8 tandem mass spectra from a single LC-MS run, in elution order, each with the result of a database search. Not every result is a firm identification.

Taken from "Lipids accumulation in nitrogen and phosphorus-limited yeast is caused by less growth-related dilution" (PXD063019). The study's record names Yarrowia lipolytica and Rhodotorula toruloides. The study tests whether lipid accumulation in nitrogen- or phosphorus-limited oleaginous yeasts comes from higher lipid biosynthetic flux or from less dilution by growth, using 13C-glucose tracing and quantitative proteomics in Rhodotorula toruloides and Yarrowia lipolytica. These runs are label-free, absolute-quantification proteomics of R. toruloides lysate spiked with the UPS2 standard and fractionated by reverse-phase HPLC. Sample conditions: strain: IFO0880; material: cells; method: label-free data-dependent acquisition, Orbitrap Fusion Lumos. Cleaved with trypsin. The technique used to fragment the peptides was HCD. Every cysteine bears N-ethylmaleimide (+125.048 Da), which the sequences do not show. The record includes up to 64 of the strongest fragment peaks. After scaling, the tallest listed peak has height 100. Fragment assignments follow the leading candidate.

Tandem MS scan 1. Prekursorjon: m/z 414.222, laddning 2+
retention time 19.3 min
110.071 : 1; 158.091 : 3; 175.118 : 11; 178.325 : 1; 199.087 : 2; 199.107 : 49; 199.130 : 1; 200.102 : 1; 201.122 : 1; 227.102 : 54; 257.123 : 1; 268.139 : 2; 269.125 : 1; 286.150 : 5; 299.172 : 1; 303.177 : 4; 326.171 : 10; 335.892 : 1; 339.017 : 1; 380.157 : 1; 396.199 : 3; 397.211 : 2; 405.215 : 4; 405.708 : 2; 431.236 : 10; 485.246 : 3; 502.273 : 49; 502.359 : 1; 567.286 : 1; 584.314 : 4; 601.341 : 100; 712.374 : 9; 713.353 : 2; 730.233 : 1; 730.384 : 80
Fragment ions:
| m/z | ion |
|---|---|
| 601.341 | y5 |
| 730.384 | y6 |
| 227.102 | b2 |
| 502.273 | y4 |
| 199.107 | a2 |
| 175.118 | y1 |
| 431.236 | y3 |
| 326.171 | b3 |
| 712.374 | y6-H2O |
| 286.150 | y2-NH3 |
| 303.177 | y2 |
| 584.314 | y5-NH3 |
| 405.215 | precursor-H2O²⁺ |
| 158.091 | y1-NH3 |
| 485.246 | y4-NH3 |
| 713.353 | y6-NH3 |
| 405.708 | precursor-NH3²⁺ |
| 397.211 | b4 |
| 200.102 | int. AQ |
| 257.123 | int. QQ |
| 299.172 | int. VAQ |
Putative peptide: PEVAQQR
ID confidence: high
Cleavages seen: 6 of 6

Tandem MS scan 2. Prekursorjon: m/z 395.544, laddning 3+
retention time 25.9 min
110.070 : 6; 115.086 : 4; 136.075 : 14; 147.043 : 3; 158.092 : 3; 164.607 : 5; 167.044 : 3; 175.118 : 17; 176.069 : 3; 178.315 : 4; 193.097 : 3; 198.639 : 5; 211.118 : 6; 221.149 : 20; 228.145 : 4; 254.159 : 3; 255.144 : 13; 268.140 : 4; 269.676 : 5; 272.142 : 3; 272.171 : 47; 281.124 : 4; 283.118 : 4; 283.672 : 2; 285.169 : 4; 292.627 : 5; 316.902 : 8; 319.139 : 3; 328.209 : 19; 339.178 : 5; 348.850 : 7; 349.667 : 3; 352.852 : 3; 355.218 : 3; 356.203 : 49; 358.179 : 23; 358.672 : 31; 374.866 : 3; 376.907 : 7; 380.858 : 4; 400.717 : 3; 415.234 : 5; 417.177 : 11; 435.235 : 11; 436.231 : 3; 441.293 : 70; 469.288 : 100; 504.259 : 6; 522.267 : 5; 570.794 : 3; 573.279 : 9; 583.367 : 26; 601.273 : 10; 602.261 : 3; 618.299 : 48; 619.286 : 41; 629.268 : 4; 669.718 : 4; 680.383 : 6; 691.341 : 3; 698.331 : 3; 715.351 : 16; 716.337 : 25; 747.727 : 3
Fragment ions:
| m/z | ion |
|---|---|
| 469.288 | b5 |
| 441.293 | a5 |
| 356.203 | b4 |
| 272.171 | y2 |
| 619.286 | y5 |
| 358.672 | y6²⁺ |
| 716.337 | y6 |
| 328.209 | a4 |
| 175.118 | y1 |
| 136.075 | Y immonium |
| 255.144 | y2-NH3 |
| 435.235 | y3 |
| 601.273 | y5-H2O |
| 504.259 | y4-H2O |
| 211.118 | b2-NH3 |
| 522.267 | y4 |
| 339.178 | b4-NH3 |
| 285.169 | b3 |
| 228.145 | b2 |
| 268.140 | b3-NH3 |
| 254.159 | y2-H2O |
| 602.261 | y5-NH3 |
| 698.331 | y6-H2O |
| 158.092 | y1-NH3 |
| 349.667 | y6-H2O²⁺ |
| 283.672 | b6²⁺ |
Putative peptide: ARGALPD[Dehydrated]SYPR
ID confidence: medium
Competing matches: ARGALPDS[Dehydrated]YPR, very low
The peaks do not settle the modification site.

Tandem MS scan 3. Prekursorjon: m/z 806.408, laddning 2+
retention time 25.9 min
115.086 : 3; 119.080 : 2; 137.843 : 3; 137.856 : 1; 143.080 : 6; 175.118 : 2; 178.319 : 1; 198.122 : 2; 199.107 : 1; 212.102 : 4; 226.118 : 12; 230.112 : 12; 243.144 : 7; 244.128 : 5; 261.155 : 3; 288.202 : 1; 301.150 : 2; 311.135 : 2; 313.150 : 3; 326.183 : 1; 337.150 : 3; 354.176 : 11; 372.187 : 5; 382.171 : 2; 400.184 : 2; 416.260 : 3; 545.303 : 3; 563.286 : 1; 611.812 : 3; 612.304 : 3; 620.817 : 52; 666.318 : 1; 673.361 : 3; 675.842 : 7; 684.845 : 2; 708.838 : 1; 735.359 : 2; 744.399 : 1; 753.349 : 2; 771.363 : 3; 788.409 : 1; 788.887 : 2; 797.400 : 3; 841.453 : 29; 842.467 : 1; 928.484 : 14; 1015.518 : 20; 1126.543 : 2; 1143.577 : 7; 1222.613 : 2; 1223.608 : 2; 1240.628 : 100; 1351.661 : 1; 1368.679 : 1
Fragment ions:
| m/z | ion |
|---|---|
| 1240.628 | y11 |
| 620.817 | y11²⁺ |
| 841.453 | y7 |
| 1015.518 | y9 |
| 928.484 | y8 |
| 226.118 | b3-H2O |
| 230.112 | int. TQ |
| 354.176 | b4-H2O |
| 675.842 | y12-H2O²⁺ |
| 1143.577 | y10 |
| 143.080 | b2 |
| 372.187 | b4 |
| 244.128 | b3 |
| 212.102 | int. TQ-H2O |
| 612.304 | y11-NH3²⁺ |
| 115.086 | a2 |
| 797.400 | precursor-H2O²⁺ |
| 313.150 | int. PQS |
| 673.361 | y5 |
| 611.812 | y11-H2O²⁺ |
| 416.260 | y3 |
| 771.363 | b8 |
| 545.303 | y4 |
| 753.349 | b8-H2O |
| 1223.608 | y11-NH3 |
| 400.184 | int. PQSS |
| 175.118 | y1 |
| 301.150 | int. ATQ |
| 1222.613 | y11-H2O |
| 684.845 | y12²⁺ |
| 1126.543 | y10-NH3 |
| 1351.661 | y12-NH3 |
| 288.202 | y2 |
| 1368.679 | y12 |
| 744.399 | y6 |
| 563.286 | y10-H2O²⁺ |
| 666.318 | b7-H2O |
Putative peptide: AATQPQSSPAQEQLR
ID confidence: high
Cleavages seen: 13 of 14

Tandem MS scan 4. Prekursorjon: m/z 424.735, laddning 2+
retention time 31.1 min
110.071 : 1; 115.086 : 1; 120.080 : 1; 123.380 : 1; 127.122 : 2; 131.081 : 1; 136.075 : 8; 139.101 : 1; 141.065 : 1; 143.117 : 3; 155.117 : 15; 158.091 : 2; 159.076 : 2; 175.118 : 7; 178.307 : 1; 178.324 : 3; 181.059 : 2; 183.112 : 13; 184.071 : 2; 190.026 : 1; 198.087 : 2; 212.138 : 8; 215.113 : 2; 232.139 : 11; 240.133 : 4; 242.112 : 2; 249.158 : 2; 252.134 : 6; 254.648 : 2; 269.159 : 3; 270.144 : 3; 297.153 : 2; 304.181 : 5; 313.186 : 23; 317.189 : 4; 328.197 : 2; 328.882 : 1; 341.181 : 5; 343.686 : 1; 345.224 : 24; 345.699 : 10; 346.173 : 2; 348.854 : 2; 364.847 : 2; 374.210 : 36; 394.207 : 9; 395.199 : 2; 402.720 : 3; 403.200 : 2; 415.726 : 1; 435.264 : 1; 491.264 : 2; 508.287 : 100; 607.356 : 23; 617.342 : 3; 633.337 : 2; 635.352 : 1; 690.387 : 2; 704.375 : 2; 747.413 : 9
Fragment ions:
| m/z | ion |
|---|---|
| 508.287 | y4 |
| 374.210 | y7²⁺ |
| 345.224 | y3 |
| 313.186 | a4 |
| 607.356 | y5 |
| 155.117 | int. T[Dehydrated]V-CO |
| 183.112 | int. T[Dehydrated]V |
| 232.139 | y2 |
| 345.699 | y6²⁺ |
| 747.413 | y7 |
| 136.075 | Y immonium |
| 175.118 | y1 |
| 341.181 | b4 |
| 304.181 | y5²⁺ |
| 240.133 | int. GT[Dehydrated]V |
| 242.112 | b3 |
| 328.197 | y3-NH3 |
| 215.113 | y2-NH3 |
| 254.648 | y4²⁺ |
| 346.173 | int. T[Dehydrated]VY |
| 491.264 | y4-NH3 |
| 690.387 | y6 |
| 158.091 | y1-NH3 |
| 159.076 | b2 |
| 415.726 | precursor-H2O²⁺ |
| 131.081 | a2 |
| 141.065 | b2-H2O |
Putative peptide: TGT[Dehydrated]VYLGR
ID confidence: fairly high
Cleavages seen: 7 of 7

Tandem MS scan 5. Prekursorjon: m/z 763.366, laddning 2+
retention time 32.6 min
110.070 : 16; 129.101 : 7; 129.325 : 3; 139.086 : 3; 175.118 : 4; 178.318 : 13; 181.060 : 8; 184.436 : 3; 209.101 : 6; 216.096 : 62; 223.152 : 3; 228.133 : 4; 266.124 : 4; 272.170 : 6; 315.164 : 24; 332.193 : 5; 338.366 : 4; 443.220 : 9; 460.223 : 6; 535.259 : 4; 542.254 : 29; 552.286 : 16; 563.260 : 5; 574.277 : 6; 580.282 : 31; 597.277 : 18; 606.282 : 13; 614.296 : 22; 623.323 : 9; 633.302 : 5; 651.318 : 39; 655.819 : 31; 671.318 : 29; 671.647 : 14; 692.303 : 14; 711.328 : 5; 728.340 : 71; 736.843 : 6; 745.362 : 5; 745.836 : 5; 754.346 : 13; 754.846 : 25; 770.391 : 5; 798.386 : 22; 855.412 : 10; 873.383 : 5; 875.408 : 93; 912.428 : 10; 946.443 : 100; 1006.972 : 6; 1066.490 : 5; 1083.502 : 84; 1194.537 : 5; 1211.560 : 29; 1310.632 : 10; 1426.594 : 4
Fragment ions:
| m/z | ion |
|---|---|
| 946.443 | y12 |
| 875.408 | y11 |
| 1083.502 | y13 |
| 728.340 | y10 |
| 216.096 | b2 |
| 651.318 | b6 |
| 655.819 | y15²⁺ |
| 580.282 | b5 |
| 1211.560 | y14 |
| 671.318 | y9 |
| 542.254 | y13²⁺ |
| 754.846 | precursor-NH3²⁺ |
| 315.164 | b3 |
| 614.296 | y8 |
| 798.386 | b7 |
| 110.070 | H immonium |
| 552.286 | a5 |
| 606.282 | y14²⁺ |
| 855.412 | b8 |
| 1310.632 | y15 |
| 912.428 | b9 |
| 623.323 | a6 |
| 443.220 | b4 |
| 460.223 | y6 |
| 209.101 | int. HA |
| 770.391 | a7 |
| 1194.537 | y14-NH3 |
| 633.302 | b6-H2O |
| 711.328 | y16-NH3²⁺ |
| 266.124 | int. QH |
| 175.118 | y1 |
| 228.133 | int. QV |
Putative peptide: SQVQHAFGGPGGGGGGR
ID confidence: high
Cleavages seen: 10 of 16

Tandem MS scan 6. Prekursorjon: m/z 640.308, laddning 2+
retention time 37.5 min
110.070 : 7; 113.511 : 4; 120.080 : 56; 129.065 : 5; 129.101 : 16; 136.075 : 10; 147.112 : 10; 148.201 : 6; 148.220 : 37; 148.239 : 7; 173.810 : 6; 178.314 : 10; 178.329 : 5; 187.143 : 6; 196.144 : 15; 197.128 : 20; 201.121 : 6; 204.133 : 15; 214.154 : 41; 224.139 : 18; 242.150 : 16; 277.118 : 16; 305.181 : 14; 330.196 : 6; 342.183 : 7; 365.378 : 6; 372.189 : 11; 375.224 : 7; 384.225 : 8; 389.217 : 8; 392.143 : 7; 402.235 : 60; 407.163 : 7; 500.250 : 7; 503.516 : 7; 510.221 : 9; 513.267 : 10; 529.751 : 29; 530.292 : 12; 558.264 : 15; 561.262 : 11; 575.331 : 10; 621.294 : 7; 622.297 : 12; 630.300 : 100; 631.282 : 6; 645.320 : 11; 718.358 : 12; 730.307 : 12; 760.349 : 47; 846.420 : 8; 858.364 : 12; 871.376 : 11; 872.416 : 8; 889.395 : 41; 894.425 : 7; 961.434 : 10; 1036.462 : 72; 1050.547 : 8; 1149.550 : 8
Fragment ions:
| m/z | ion |
|---|---|
| 630.300 | precursor-H2O²⁺ |
| 1036.462 | y9 |
| 402.235 | y4 |
| 120.080 | F immonium |
| 760.349 | y7 |
| 214.154 | a2 |
| 889.395 | y8 |
| 224.139 | b2-H2O |
| 129.101 | y1-H2O |
| 277.118 | int. FE |
| 242.150 | b2 |
| 204.133 | y2 |
| 305.181 | y3 |
| 730.307 | b6-H2O |
| 530.292 | y5 |
| 858.364 | b7-H2O |
| 372.189 | b3-NH3 |
| 871.376 | y8-H2O |
| 645.320 | y6 |
| 147.112 | y1 |
| 513.267 | y5-NH3 |
| 510.221 | y9-NH3²⁺ |
| 384.225 | y4-H2O |
| 389.217 | b3 |
| 1149.550 | y10 |
| 392.143 | int. FED |
| 500.250 | b4-H2O |
Putative peptide: QLFEDDQPTGK picked at isotope +2
ID confidence: high
Cleavages seen: 10 of 10

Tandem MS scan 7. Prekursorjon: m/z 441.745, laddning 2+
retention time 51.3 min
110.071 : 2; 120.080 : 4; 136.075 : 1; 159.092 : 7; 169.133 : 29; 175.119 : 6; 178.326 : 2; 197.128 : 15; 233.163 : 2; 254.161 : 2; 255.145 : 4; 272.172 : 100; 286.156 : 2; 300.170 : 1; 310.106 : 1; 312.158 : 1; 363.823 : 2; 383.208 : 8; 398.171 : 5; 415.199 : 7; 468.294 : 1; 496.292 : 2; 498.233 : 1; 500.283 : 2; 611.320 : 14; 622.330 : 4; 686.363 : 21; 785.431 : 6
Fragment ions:
| m/z | ion |
|---|---|
| 272.172 | y2 |
| 169.133 | a2 |
| 686.363 | y5 |
| 197.128 | b2 |
| 611.320 | b5 |
| 383.208 | b3 |
| 415.199 | int. WLD |
| 159.092 | W immonium |
| 785.431 | y6 |
| 175.119 | y1 |
| 255.145 | y2-NH3 |
| 496.292 | b4 |
| 286.156 | int. VW |
| 500.283 | y4 |
| 254.161 | y2-H2O |
| 300.170 | int. WL |
| 468.294 | a4 |
Putative peptide: PVWLDPR
ID confidence: high
Cleavages seen: 6 of 6

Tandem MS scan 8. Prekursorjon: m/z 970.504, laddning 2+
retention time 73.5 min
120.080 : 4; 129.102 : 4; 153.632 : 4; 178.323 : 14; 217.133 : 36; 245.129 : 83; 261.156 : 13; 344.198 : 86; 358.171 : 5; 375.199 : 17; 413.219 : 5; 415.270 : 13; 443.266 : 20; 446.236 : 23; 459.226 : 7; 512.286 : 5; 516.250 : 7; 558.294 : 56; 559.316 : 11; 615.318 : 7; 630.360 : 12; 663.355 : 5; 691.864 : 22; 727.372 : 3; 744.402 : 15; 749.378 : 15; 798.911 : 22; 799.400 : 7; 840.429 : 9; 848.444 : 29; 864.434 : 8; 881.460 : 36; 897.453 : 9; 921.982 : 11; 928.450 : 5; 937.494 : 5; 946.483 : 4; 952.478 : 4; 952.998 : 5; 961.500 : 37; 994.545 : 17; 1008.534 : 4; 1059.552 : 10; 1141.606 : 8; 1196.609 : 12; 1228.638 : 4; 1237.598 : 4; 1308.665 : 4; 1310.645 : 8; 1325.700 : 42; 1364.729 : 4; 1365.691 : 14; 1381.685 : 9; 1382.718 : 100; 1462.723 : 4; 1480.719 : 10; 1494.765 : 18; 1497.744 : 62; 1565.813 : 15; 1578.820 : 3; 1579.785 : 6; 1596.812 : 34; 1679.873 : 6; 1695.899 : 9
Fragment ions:
| m/z | ion |
|---|---|
| 1382.718 | y13 |
| 344.198 | b3 |
| 245.129 | b2 |
| 1497.744 | y14 |
| 558.294 | b5 |
| 1325.700 | y12 |
| 961.500 | precursor-H2O²⁺ |
| 217.133 | a2 |
| 881.460 | y8 |
| 1596.812 | y15 |
| 848.444 | y16²⁺ |
| 446.236 | y4 |
| 691.864 | y13²⁺ |
| 798.911 | y15²⁺ |
| 443.266 | b4 |
| 1494.765 | b14 |
| 994.545 | y9 |
| 375.199 | y3 |
| 744.402 | y7 |
| 749.378 | y14²⁺ |
| 1565.813 | b15 |
| 1365.691 | y13-NH3 |
| 415.270 | a4 |
| 261.156 | y2 |
| 630.360 | y6 |
| 1196.609 | b11 |
| 921.982 | y17²⁺ |
| 559.316 | y5 |
| 1059.552 | b10 |
| 1480.719 | y14-NH3 |
| 897.453 | b17²⁺ |
| 840.429 | b16²⁺ |
| 1381.685 | b13 |
| 1695.899 | y16 |
| 1310.645 | b12 |
| 1141.606 | y10 |
| 864.434 | y8-NH3 |
| 799.400 | b8 |
| 615.318 | b6 |
| 1679.873 | b16 |
| 1579.785 | y15-NH3 |
| 663.355 | y12²⁺ |
| 358.171 | y3-NH3 |
| 928.450 | b9-H2O |
| 120.080 | F immonium |
| 129.102 | y1-H2O |
| 1308.665 | y12-NH3 |
| 1228.638 | y11 |
| 1578.820 | y15-H2O |
| 727.372 | y7-NH3 |
Putative peptide: PFVVDGPSFIHNALANNK
ID confidence: high
Cleavages seen: 17 of 17